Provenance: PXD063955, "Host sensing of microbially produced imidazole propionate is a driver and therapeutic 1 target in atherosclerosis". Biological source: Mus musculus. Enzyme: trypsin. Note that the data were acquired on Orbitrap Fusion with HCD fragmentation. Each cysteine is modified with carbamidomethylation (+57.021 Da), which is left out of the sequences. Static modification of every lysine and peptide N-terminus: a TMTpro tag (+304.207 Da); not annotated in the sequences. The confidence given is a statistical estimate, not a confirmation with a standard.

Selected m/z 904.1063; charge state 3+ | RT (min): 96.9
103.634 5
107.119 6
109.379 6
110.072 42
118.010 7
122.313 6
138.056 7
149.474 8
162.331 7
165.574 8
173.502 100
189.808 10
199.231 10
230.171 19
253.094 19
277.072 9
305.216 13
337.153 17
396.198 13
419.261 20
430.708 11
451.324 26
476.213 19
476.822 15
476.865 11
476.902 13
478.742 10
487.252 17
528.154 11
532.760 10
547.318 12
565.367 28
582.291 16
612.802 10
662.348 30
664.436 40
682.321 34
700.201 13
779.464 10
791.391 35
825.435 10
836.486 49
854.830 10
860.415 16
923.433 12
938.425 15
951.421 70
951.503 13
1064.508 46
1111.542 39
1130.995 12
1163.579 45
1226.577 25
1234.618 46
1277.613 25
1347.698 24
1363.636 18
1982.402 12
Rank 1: NQDECIVALHDCN[+0.9840]GDVNK, probability 99%
PTMs: deamidation on N13 | Molecular formula: C99[13C]14H182N28[15N]4O40S2 | Monoisotopic mass: 2709.2984 Da | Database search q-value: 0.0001 | Source protein: Ubiquitin-associated protein 2 (Ubap2, Q91VX2) | Location: 67-84 | Organism: Mus musculus | Precursor neutral mass: 2709.297 Da | Residues whose order the peaks leave open: C12-N13
Peak labels: 451.324 is y1 +K | 565.367 is y2 +N | 664.436 is y3 +V | 779.464 is y4 +D | 836.486 is y5 +G | 1111.542 is y7 +CN[+0.9840] | 1226.577 is y8 +D | 1363.636 is y9 +H | 682.321 is y9^2 | 419.261 is b1 +N | 547.318 is b2 +Q | 662.348 is b3 +D | 791.391 is b4 +E | 951.421 is b5 +C | 1064.508 is b6 +I | 1163.579 is b7 +V | 1234.618 is b8 +A | 1347.698 is b9 +L | 923.433 is a5 | 253.094 is internal HD | 528.154 is internal HDCN[+0.9840] | 110.072 is imm H | 305.216 is tag ion